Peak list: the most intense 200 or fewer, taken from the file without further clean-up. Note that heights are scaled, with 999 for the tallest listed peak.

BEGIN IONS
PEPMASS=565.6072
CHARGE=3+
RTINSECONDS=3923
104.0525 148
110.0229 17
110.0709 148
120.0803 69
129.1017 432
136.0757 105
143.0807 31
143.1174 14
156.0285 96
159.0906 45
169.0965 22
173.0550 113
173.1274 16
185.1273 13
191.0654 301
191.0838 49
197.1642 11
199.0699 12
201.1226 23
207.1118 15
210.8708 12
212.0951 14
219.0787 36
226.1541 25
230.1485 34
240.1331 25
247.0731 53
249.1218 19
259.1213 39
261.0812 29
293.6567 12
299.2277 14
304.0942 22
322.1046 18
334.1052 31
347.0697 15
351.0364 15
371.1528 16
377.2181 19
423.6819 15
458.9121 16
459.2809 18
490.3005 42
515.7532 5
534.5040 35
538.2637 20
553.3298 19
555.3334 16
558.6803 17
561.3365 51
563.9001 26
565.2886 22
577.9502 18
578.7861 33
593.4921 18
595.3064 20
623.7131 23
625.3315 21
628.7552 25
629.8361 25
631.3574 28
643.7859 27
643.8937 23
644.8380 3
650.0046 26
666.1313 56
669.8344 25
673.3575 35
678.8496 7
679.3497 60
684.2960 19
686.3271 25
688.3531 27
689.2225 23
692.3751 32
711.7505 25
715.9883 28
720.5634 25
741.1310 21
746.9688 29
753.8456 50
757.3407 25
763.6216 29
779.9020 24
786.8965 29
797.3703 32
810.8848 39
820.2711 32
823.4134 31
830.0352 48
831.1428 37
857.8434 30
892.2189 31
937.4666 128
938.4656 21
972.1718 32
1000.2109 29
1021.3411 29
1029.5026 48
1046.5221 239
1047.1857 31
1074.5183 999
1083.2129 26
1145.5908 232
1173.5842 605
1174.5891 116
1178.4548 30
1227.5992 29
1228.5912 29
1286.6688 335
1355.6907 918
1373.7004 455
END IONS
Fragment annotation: {"104.0525": "imm(M)", "110.0709": "imm(H)", "120.0803": "imm(F)", "173.0550": "y2-H2O", "173.1274": "int. LS-CO", "185.1273": "int. LA", "191.0654": "y2", "191.0838": "int. SM-CO", "201.1226": "int. LS", "219.0787": "int. SM", "230.1485": "b2", "247.0731": "int. MD", "249.1218": "int. TF", "304.0942": "y3-H2O", "322.1046": "y3", "334.1052": "int. SMD", "377.2181": "b3", "490.3005": "b4", "561.3365": "b5", "578.7861": "b10-NH3++", "692.3751": "b6", "823.4134": "b7", "937.4666": "b8", "938.4656": "b8 M+1", "1046.5221": "a9", "1074.5183": "b9", "1145.5908": "a10", "1173.5842": "b10", "1174.5891": "b10 M+1", "1286.6688": "b11", "1355.6907": "b12-H2O", "1373.7004": "b12"}
Assignment: KTFLAMMNHVLSMDG 0.99
Modified residues: none; Molecular formula: C73H119N19O21S3; Theoretical neutral mass: 1693.7990 Da; Matched intensity: 68%; Bond coverage: 12 of 14; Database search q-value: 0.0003; From protein: Phosphatidylinositol-3-phosphatase SAC1 (SACM1L, A6QL88); Observed mass: 1693.800 Da

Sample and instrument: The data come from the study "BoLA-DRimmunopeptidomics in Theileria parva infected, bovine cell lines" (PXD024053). Sample source (organism): Bos taurus. Immunopeptidomics of Theileria parva-infected bovine lymphocyte cell lines with defined BoLA genotypes, to identify parasite peptides presented by BoLA-I and BoLA-DR as candidate T-cell antigens. These runs hold BoLA-DR (ILA-21) eluted peptides from individual cell lines, split into pooled odd and even HPLC fractions. Protease digestion: not performed.